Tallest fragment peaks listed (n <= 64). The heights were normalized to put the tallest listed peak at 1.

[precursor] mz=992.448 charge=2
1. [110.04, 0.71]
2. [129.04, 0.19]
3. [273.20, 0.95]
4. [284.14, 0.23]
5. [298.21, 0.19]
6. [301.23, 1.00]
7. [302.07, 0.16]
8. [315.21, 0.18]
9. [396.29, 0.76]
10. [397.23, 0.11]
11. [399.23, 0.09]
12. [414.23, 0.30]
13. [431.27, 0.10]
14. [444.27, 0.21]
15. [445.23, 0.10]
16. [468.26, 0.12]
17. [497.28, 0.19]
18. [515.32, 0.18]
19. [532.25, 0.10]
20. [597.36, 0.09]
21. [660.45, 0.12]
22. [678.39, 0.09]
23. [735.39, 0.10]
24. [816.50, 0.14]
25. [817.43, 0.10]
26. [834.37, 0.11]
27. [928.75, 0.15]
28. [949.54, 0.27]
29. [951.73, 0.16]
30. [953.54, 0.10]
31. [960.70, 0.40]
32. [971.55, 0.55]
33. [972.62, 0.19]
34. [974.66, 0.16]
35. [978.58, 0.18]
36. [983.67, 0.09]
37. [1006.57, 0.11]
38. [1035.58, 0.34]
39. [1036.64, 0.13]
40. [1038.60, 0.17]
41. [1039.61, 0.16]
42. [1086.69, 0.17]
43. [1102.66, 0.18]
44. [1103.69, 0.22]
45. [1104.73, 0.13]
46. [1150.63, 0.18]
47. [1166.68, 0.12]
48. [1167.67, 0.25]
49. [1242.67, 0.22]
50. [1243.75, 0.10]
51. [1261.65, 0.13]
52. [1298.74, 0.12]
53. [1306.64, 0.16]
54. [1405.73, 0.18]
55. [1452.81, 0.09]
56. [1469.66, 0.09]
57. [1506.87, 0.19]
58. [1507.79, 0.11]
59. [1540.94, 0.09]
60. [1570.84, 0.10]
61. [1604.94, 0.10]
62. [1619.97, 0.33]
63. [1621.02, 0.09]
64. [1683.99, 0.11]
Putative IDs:
1) HYLTYGVDGPGYETM(+15.99)HK: 0.99
PTMs: oxidation on M15; Formula: C89H126N22O28S; Matched intensity: 51%; Organism: Toxoplasma gondii
Interpreted peaks: 301.23 is b2+; 273.20 is a2+; 396.29 is b3-H2O+; 1035.58 is y9+; 414.23 is b3+; 949.54 is b8+; 284.14 is y2+; 1103.69 is b10+; 497.28 is b4-H2O+; 1150.63 is y10+; 978.58 is y8+; 515.32 is b4+; 1306.64 is y12+; 816.50 is b7-H2O+; 1036.64 is y9+ isotope; 1104.73 is b10+ isotope; 660.45 is b5-H2O+; 834.37 is b7+; 397.23 is b3-H2O+ isotope; 1006.57 is b9+; 1683.99 is y15+; 1570.84 is y14+; 735.39 is b6+; 431.27 is y3+; 532.25 is y4+; 817.43 is b7-H2O+ isotope; 1469.66 is y13+; 678.39 is b5+; 1452.81 is b13+; 983.67 is parent-H2O++

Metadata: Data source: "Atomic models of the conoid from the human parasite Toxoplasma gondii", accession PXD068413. Sample species: Toxoplasma gondii. Cleaved with trypsin. Measurements were performed with Orbitrap Eclipse as the instrument. Fragment masses are of low resolution, good to about 0.5 m/z.